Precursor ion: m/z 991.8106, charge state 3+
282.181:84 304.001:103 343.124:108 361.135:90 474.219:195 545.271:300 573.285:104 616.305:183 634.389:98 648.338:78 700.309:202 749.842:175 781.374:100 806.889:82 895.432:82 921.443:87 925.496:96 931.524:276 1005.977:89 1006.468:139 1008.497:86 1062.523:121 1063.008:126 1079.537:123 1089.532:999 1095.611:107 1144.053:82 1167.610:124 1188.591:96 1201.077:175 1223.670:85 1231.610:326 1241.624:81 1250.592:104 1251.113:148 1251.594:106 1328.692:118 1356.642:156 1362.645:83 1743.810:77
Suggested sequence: DSTGLVNYLTEDLNSYVPPHEEQPQK
Confidence in the match: 90%
Other contenders: nothing close
Molecular formula: C130H197N33O47; Monoisotopic mass: 2972.4040 Da; Precursor error: +2.0 ppm; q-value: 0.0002; From protein: Ankyrin 2 (ANK2, A0AAA9T728); Protein positions: 1679-1704; Taxon: Bos taurus; Observed mass: 2972.410 Da; Order taken from the database: D1-G4, T10-Y16, H20-K26
Annotation: y7 (895.432), y9 (1089.532), y9^2+ (545.271), y10 (1188.591), y17^2+ (1005.977), y18^2+ (1062.523), y19^2+ (1144.053), y20^2+ (1201.077), y21^2+ (1250.592), b4 (361.135), b5 (474.219), b6 (573.285), b4-18 (343.124)

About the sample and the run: Source organism: Bos taurus. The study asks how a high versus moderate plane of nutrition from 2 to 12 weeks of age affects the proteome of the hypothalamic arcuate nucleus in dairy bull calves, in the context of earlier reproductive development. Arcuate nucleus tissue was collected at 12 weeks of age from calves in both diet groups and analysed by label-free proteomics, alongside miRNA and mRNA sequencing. Recorded for this sample: material: hypothalamic arcuate nucleus. Proteins were subjected to digestion with trypsin. Mass spectrometer Q Exactive HF, fragmentation HCD.